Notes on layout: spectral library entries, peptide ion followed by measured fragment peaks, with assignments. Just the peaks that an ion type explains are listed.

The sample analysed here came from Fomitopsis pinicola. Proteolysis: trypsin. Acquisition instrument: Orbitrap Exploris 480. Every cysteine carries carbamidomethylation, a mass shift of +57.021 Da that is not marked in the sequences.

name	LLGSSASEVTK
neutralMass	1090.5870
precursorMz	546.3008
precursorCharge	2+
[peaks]
129.103; 19.31 (y1-H2O),
130.086; 9.36 (y1-NH3),
147.113; 18.66 (y1),
199.181; 100.00 (a2),
227.175; 23.73 (b2),
248.160; 8.01 (y2),
347.234; 6.12 (y3),
563.302; 9.71 (y5),
634.344; 9.63 (y6),
721.377; 10.94 (y7),
847.423; 9.05 (y9-H2O),
865.427; 96.78 (y9),
978.512; 14.98 (y10)
$$$$
How sure: 99%

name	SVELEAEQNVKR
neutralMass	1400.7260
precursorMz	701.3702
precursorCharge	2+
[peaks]
159.113; 100.00 (a2),
175.119; 31.66 (y1),
187.108; 77.01 (b2),
215.140; 17.88 (internal-EL-CO),
243.133; 9.96 (internal-EL),
303.215; 9.84 (y2),
316.151; 59.34 (b3),
372.178; 9.15 (internal-ELE),
429.235; 9.72 (b4),
516.318; 8.72 (y4),
543.800; 11.57 (y9++),
599.317; 10.84 (y10-H2O++),
599.809; 9.86 (y10-NH3++),
608.320; 13.23 (y10++),
644.388; 18.37 (y5),
773.421; 31.46 (y6),
844.465; 77.52 (y7),
956.488; 7.95 (y8-NH3),
973.505; 67.62 (y8),
1086.583; 37.53 (y9),
1215.634; 42.79 (y10)
$$$$
How sure: 99%

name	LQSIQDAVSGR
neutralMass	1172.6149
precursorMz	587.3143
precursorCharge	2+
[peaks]
173.129; 6.90 (internal-SI-CO),
175.119; 16.95 (y1),
201.122; 4.21 (internal-SI),
214.154; 7.44 (a2),
225.124; 14.61 (b2-NH3),
232.141; 5.86 (y2),
242.151; 37.04 (b2),
311.170; 18.01 (b3-H2O),
312.152; 3.96 (b3-NH3),
319.171; 10.55 (y3),
329.183; 16.06 (b3),
418.238; 7.17 (y4),
424.259; 4.22 (b4-H2O),
489.278; 29.26 (y5),
521.765; 8.55 (y10-H2O++),
604.304; 23.51 (y6),
732.361; 45.03 (y7),
845.445; 19.06 (y8),
914.462; 4.00 (y9-H2O),
932.479; 100.00 (y9),
1043.515; 7.57 (y10-NH3)
$$$$
How sure: 99%